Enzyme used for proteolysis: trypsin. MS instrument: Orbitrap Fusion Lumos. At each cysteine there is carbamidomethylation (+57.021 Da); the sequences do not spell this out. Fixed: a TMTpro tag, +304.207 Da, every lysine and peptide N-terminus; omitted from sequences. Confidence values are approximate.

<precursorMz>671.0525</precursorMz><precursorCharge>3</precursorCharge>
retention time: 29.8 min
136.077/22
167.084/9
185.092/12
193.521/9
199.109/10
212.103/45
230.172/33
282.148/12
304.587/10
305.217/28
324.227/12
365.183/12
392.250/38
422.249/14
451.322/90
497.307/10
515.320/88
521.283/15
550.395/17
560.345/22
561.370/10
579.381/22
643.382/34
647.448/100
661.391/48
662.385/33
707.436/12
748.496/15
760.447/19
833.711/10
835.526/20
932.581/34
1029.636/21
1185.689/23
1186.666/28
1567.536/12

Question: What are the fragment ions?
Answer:
  451.322 y1 +K
  579.381 y2 +Q
  707.436 y3 +Q
  392.250 b1 +S
  560.345 b3 +PA
  661.391 b4 +T
  760.447 b5 +V
  561.370 y2-H2O
  643.382 b4-H2O
  305.217 cleaved tag

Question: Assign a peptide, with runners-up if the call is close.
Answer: SPATVTESNLQQK
Confidence: secure, 99%

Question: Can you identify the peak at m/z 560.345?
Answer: m/z 560.345 is assigned as b3, that is, the first 3 residues (SPA), charge 1+.

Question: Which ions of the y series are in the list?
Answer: y1, y2 and y3.

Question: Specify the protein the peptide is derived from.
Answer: Microtubule-associated serine/threonine-protein kinase 4 (Mast4, Q811L6), residues 1906 to 1918.

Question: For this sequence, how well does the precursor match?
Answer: Compared with the calculated m/z (671.0487), the error amounts to +5.7 ppm.